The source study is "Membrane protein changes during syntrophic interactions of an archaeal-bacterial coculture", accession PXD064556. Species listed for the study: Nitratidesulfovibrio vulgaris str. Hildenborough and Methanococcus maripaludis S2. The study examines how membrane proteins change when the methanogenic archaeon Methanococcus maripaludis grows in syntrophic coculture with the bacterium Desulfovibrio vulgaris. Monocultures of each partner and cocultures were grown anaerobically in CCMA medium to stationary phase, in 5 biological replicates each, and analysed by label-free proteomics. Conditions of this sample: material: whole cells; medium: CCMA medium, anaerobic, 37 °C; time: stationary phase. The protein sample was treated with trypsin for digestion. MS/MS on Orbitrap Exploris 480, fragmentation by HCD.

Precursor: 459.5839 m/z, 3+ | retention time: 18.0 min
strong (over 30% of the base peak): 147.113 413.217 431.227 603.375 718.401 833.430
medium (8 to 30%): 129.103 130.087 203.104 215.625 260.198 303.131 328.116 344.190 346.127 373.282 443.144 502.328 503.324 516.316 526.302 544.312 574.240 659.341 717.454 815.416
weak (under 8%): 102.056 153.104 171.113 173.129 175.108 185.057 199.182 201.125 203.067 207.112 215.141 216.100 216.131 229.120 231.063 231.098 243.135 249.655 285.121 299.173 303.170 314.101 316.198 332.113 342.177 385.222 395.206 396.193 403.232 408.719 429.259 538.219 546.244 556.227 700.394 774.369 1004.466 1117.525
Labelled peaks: 102.056 -> imm E, 129.103 -> y1-H2O, 130.087 -> y1-NH3, 147.113 -> y1, 173.129 -> internal SI-CO, 201.125 -> internal SI, 203.067 -> internal DD-CO, 203.104 -> internal TE-CO, 207.112 -> b5-H2O++, 215.141 -> internal EL-CO, 216.100 -> internal SGA, 216.131 -> b2, 229.120 -> internal ID, 231.063 -> internal DD, 231.098 -> internal TE, 243.135 -> internal EL, 260.198 -> y2, 303.131 -> internal SGAS, 314.101 -> internal DDT-H2O, 316.198 -> a4, 328.116 -> internal DTE-H2O, 332.113 -> internal DDT, 344.190 -> b4, 346.127 -> internal DTE, 373.282 -> y3, 403.232 -> a5, 413.217 -> b5-H2O, 431.227 -> b5, 502.328 -> y4, 516.316 -> a6, 526.302 -> b6-H2O, 544.312 -> b6, 603.375 -> y5, 659.341 -> b7, 700.394 -> y6-H2O, 718.401 -> y6, 774.369 -> b8, 815.416 -> y7-H2O, 833.430 -> y7, 1004.466 -> b10
Candidate: KSGASIDDTELIK (confidence 0.99)
Mods: none | Chemical formula: C58H101N15O23 | Monoisotopic mass: 1375.7195 Da | Bonds covered: 10 of 12 | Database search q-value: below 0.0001